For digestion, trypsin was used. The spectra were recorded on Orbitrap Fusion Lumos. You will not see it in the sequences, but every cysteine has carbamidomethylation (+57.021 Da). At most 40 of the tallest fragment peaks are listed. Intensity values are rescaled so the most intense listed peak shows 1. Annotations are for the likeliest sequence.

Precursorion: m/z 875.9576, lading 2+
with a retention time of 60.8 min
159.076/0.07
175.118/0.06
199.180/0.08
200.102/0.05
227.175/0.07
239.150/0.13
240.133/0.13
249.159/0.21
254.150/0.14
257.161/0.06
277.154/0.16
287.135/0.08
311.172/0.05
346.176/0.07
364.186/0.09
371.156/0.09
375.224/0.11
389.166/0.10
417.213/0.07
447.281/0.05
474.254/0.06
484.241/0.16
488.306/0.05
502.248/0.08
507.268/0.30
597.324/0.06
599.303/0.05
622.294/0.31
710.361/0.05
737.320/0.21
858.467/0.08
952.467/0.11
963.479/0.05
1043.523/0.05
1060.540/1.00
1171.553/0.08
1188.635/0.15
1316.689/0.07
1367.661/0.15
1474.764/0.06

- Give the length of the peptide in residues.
  The peptide is 15 residues long.

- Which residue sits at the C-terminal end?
  Arginine, R.

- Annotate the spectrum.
  175.118 is y1, 507.268 is y4, 622.294 is y5, 737.320 is y6, 963.479 is y8, 1060.540 is y9, 1188.635 is y10, 1316.689 is y11, 1474.764 is y13, 277.154 is b2, 364.186 is b3, 1043.523 is y9-NH3, 346.176 is b3-H2O, 417.213 is b4-H2O, 249.159 is a2, 159.076 is internal SA, 199.180 is internal LL-CO, 200.102 is internal AQ, 227.175 is internal LL, 257.161 is internal QK, 287.135 is internal SAQ

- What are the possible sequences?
  YLSAQKPLLN(deam)DGQFR (confidence 0.99)

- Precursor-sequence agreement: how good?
  Computed m/z 875.9598, giving -2.5 ppm error.

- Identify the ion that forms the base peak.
  That's y9 at m/z 1060.540, in other words the last 9 residues (PLLNDGQFR), charge 1+.